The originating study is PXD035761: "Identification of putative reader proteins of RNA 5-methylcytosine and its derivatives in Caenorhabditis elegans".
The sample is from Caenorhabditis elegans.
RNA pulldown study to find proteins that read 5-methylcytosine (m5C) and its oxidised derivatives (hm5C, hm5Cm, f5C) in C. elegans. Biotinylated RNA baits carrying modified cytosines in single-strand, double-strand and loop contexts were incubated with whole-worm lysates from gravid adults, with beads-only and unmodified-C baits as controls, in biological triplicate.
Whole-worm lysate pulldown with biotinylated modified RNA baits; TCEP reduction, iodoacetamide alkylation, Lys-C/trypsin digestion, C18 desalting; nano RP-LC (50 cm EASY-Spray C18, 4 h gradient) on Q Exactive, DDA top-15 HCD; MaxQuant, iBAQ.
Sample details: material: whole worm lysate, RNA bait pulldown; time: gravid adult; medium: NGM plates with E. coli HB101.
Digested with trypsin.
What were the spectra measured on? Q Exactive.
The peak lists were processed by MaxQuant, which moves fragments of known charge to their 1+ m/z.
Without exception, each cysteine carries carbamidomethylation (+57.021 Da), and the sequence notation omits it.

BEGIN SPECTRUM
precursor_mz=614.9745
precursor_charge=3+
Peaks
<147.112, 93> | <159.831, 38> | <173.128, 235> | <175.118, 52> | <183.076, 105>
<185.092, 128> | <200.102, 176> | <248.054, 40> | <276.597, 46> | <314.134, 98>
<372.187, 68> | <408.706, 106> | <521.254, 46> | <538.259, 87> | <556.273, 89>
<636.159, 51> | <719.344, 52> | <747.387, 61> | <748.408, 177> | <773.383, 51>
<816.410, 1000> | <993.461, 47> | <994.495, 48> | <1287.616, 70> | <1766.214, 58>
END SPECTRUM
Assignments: y7 (816.410); b2 (200.102); int(SP) (185.092); y7(2+) (408.706); b2-17 (183.076); int(PTD) (314.134); y1 (147.112); b6 (556.273); b6-18 (538.259); y3-18 (372.187); y6 (719.344)
Leading candidate: AQSPATPSSSLPTDIENK (confidence 90%)
Modified residues: none
Precursor mass error: +0.5 ppm
Cleavages seen: 5 of 17
Source protein: Poly(U)-binding-splicing factor rnp-6 (rnp-6, Q9N3S4)
Protein positions: 345-362
Organism: Caenorhabditis elegans
Observed mass: 1841.902 Da
Order not shown by the fragments: A1-Q2, S3-T6, P7-L11, T13-N17